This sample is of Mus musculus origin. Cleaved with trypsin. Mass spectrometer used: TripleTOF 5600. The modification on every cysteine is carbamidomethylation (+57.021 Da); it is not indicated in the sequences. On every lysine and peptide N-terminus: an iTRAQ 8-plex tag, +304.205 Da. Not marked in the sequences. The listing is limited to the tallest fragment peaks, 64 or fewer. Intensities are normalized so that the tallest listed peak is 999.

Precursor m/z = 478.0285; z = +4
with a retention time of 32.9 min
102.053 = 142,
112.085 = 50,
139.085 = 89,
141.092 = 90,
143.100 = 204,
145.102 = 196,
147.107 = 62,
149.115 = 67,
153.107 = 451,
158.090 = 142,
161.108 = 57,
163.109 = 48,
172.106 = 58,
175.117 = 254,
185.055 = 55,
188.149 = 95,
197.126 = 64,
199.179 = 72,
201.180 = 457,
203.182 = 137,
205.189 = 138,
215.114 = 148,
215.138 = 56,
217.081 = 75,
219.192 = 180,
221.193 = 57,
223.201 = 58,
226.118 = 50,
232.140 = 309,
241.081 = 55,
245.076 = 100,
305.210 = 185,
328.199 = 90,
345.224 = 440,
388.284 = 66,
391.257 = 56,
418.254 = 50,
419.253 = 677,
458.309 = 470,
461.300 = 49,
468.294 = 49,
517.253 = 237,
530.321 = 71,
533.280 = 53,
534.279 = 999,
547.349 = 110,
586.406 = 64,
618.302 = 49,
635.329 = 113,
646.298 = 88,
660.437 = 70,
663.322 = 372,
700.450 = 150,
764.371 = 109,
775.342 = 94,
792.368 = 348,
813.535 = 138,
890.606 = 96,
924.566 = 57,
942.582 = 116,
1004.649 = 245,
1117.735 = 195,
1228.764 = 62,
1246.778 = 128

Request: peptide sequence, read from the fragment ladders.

The precursor at m/z 478.0285, charge 4+, has a neutral mass of 1908.085 Da.

y series, C-terminal end first, starting from the mass of water plus a proton (19.018):
y1 175.117: +156.099 = R
y2 232.140: +57.023 = G
y3 345.224: +113.084 = L/I
y4 458.309: +113.085 = L/I
y5 890.606: +432.297 = K(+304.21)
y6 1004.649: +114.043 = N
y7 1117.735: +113.086 = L/I
y8 1246.778: +129.043 = E
From the last y ion to the intact peptide (MH+): 662.31 = an unread stretch

Reading from the N-terminal end, the b series starts at a proton (1.007):
b1 419.253: +418.246 = N with the terminal +304.21
b2 534.279: +115.026 = D
b3 663.322: +129.043 = E
b4 792.368: +129.046 = E

matched_peptide = NDEELNKLLGR; calculated_mass = 1908.089 Da. Caveat: nothing in these steps tells L from I.

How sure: very high
What each peak is: y1+ 175.117; y2+ 232.140; y3+ 345.224; y4+ 458.309; y5+ 890.606; y6+ 1004.649; y7+ 1117.735; y8+ 1246.778; b1+ 419.253; b2+ 534.279; b3+ 663.322; b4+ 792.368; y1-NH3+ 158.090; y2-NH3+ 215.114; y3-NH3+ 328.199; y8-H2O+ 1228.764; b2-NH3+ 517.253; b3-NH3+ 646.298; b4-NH3+ 775.342; a1+ 391.257; a3+ 635.329; a4+ 764.371; int. DE-CO 217.081; int. DE 245.076; int. NK 547.349; int. LNK 660.437; cleaved tag 305.210